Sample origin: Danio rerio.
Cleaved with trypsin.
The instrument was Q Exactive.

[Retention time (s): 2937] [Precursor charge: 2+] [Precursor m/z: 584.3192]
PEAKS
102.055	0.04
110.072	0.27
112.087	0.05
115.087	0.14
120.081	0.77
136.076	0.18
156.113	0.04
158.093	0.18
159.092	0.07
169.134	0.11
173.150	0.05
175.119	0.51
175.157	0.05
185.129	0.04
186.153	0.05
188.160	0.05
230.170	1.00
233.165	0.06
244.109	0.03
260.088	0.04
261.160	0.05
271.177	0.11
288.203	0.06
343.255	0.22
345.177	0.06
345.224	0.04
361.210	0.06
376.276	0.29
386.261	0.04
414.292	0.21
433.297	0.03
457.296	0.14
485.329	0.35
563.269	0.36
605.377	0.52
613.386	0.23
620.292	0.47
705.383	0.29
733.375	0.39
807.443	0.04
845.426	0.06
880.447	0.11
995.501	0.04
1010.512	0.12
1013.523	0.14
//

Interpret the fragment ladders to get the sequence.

Precursor: m/z 584.3192; charge: 2+; neutral mass: 1166.624 Da.

Reading the y ions from the C-terminus, with water plus a proton (19.018) as the start:
y1 175.119: +156.101 = R
y2 288.203: +113.084 = L/I
y(n) 605.377: +317.174 = unidentified residues
y(n) 807.443: +202.066 = a gap, perhaps A + M, or D + S
Mass difference, last y ion to MH+: 360.19 = M with the terminal +229.16

b fragments, read from the N-terminus, starting with one proton (1.007):
b1 361.210: +360.203 = M with the terminal +229.16
b3 563.269: +202.059 = a gap, perhaps A + M, or D + S
b4 620.292: +57.023 = G
b5 733.375: +113.083 = L/I
b6 880.447: +147.072 = F
What is left from the last b ion to MH+ less water: 269.17 = a gap, perhaps L/I + R

Result: [+229.1629]-M(202.059 Da)GLFLR, incomplete where a mass is shown. Each L may be isoleucine.

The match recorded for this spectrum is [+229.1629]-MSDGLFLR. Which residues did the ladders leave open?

- SD: calculated 202.059, observed 202.059
Total: 1166.632 Da calculated, 1166.624 Da from the precursor.

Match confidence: 99%
Assignments: 112.09 (Imm-R-NH3); 120.08 (Imm-F); 158.09 (y1-NH3); 175.12 (y1); 230.17 (intact tag); 233.17 (int. LF-CO); 260.09 (int. SDG); 261.16 (int. LF); 271.18 (y2-NH3); 288.20 (y2); 361.21 (b1); 563.27 (b3); 605.38 (y5); 620.29 (b4); 705.38 (a5); 733.38 (b5); 807.44 (y7); 880.45 (b6)